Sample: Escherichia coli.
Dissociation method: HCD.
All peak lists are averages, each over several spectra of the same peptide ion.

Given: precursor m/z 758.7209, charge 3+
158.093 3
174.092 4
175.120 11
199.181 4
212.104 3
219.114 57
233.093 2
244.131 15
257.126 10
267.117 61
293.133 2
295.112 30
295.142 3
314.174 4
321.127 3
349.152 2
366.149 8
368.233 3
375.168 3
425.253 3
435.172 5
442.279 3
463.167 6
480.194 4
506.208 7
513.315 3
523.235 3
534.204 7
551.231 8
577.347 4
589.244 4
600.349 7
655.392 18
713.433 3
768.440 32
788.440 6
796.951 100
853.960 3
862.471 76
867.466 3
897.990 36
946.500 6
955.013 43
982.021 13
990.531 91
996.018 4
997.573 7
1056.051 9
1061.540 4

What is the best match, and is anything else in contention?
YMANAMGPEGVRVNAISAGPIR, 0.99

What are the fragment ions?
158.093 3 y1-NH3
174.092 4 ?
175.120 11 y1
199.181 4 ?
212.104 3 ?
219.114 57 ?
233.093 2 ?
244.131 15 ?
257.126 10 ANA internal
267.117 61 a2
293.133 2 ?
295.112 30 b2
295.142 3 ?
314.174 4 ?
321.127 3 ?
349.152 2 ?
366.149 8 b3
368.233 3 y3-NH3
375.168 3 ?
425.253 3 y4-NH3
435.172 5 ?
442.279 3 y4
463.167 6 b4-NH3
480.194 4 b4
506.208 7 ?
513.315 3 y5
523.235 3 a5
534.204 7 b5-NH3
551.231 8 b5
577.347 4 y11^2+
589.244 4 ?
600.349 7 y6
655.392 18 y13^2+
713.433 3 y7
768.440 32 y15^2+
788.440 6 y16-NH3^2+
796.951 100 y16^2+
853.960 3 y17-NH3^2+
862.471 76 y17^2+
867.466 3 ?
897.990 36 y18^2+
946.500 6 y19-NH3^2+
955.013 43 y19^2+
982.021 13 y20-NH3^2+
990.531 91 y20^2+
996.018 4 ?
997.573 7 ?
1056.051 9 y21^2+
1061.540 4 ?

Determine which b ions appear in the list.
b2, b3, b4 and b5.

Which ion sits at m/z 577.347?
The peak at m/z 577.347 is assigned to y11^2+, which represents the last 11 residues (RVNAISAGPIR), charge 2+.

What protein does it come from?
Enoyl-[acyl-carrier-protein] reductase [NADH] FabI (fabI, P0AEK4), residues 172 to 193.